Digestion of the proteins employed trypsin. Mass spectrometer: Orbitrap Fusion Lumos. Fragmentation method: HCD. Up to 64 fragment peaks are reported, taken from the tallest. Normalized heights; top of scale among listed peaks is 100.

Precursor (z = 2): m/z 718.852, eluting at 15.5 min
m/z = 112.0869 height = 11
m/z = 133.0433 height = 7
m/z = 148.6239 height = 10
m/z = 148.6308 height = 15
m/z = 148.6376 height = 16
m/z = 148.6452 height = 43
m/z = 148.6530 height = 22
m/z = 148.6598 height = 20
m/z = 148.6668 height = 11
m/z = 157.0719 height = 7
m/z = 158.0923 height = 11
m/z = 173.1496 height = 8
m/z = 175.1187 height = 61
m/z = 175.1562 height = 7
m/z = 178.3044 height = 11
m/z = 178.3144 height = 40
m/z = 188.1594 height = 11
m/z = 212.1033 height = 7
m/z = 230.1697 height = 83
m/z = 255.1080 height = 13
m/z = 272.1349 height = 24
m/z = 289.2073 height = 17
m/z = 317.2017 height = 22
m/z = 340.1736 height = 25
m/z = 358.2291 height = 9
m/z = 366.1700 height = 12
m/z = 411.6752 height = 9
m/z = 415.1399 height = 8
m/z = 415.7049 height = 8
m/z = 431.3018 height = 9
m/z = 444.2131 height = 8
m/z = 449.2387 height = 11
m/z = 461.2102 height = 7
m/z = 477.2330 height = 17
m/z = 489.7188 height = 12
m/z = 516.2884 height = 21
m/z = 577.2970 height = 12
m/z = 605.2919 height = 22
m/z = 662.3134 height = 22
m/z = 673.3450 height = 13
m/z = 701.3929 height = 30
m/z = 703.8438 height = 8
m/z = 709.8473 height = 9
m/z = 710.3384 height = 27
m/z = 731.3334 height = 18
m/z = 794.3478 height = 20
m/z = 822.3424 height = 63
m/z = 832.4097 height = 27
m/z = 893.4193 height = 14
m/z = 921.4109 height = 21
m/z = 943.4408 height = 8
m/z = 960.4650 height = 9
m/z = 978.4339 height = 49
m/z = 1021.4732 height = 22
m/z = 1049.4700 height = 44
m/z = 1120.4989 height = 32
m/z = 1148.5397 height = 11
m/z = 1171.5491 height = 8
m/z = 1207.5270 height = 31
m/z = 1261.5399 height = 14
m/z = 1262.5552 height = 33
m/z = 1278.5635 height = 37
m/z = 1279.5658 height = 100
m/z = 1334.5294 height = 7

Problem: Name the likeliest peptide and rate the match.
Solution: [TMT6plex]-SC[Carbamidomethyl]QGC[Carbamidomethyl]VGAVNR, probability 99%

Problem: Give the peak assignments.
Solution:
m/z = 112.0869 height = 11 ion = immonium R-NH3
m/z = 133.0433 height = 7 ion = immonium C(cam)
m/z = 148.6239 height = 10 ion = unassigned
m/z = 148.6308 height = 15 ion = unassigned
m/z = 148.6376 height = 16 ion = unassigned
m/z = 148.6452 height = 43 ion = unassigned
m/z = 148.6530 height = 22 ion = unassigned
m/z = 148.6598 height = 20 ion = unassigned
m/z = 148.6668 height = 11 ion = unassigned
m/z = 157.0719 height = 7 ion = unassigned
m/z = 158.0923 height = 11 ion = y1-NH3
m/z = 173.1496 height = 8 ion = unassigned
m/z = 175.1187 height = 61 ion = y1
m/z = 175.1562 height = 7 ion = unassigned
m/z = 178.3044 height = 11 ion = unassigned
m/z = 178.3144 height = 40 ion = unassigned
m/z = 188.1594 height = 11 ion = unassigned
m/z = 212.1033 height = 7 ion = unassigned
m/z = 230.1697 height = 83 ion = whole tag
m/z = 255.1080 height = 13 ion = unassigned
m/z = 272.1349 height = 24 ion = y2-NH3
m/z = 289.2073 height = 17 ion = a1
m/z = 317.2017 height = 22 ion = b1
m/z = 340.1736 height = 25 ion = unassigned
m/z = 358.2291 height = 9 ion = unassigned
m/z = 366.1700 height = 12 ion = unassigned
m/z = 411.6752 height = 9 ion = unassigned
m/z = 415.1399 height = 8 ion = unassigned
m/z = 415.7049 height = 8 ion = unassigned
m/z = 431.3018 height = 9 ion = unassigned
m/z = 444.2131 height = 8 ion = unassigned
m/z = 449.2387 height = 11 ion = a2
m/z = 461.2102 height = 7 ion = unassigned
m/z = 477.2330 height = 17 ion = b2
m/z = 489.7188 height = 12 ion = unassigned
m/z = 516.2884 height = 21 ion = y5
m/z = 577.2970 height = 12 ion = a3
m/z = 605.2919 height = 22 ion = b3
m/z = 662.3134 height = 22 ion = b4
m/z = 673.3450 height = 13 ion = unassigned
m/z = 701.3929 height = 30 ion = unassigned
m/z = 703.8438 height = 8 ion = unassigned
m/z = 709.8473 height = 9 ion = prec-H2O^2
m/z = 710.3384 height = 27 ion = prec-NH3^2
m/z = 731.3334 height = 18 ion = unassigned
m/z = 794.3478 height = 20 ion = a5
m/z = 822.3424 height = 63 ion = b5
m/z = 832.4097 height = 27 ion = y8
m/z = 893.4193 height = 14 ion = a6
m/z = 921.4109 height = 21 ion = b6
m/z = 943.4408 height = 8 ion = y9-NH3
m/z = 960.4650 height = 9 ion = y9
m/z = 978.4339 height = 49 ion = b7
m/z = 1021.4732 height = 22 ion = a8
m/z = 1049.4700 height = 44 ion = b8
m/z = 1120.4989 height = 32 ion = y10
m/z = 1148.5397 height = 11 ion = b9
m/z = 1171.5491 height = 8 ion = unassigned
m/z = 1207.5270 height = 31 ion = unassigned
m/z = 1261.5399 height = 14 ion = unassigned
m/z = 1262.5552 height = 33 ion = unassigned
m/z = 1278.5635 height = 37 ion = unassigned
m/z = 1279.5658 height = 100 ion = unassigned
m/z = 1334.5294 height = 7 ion = unassigned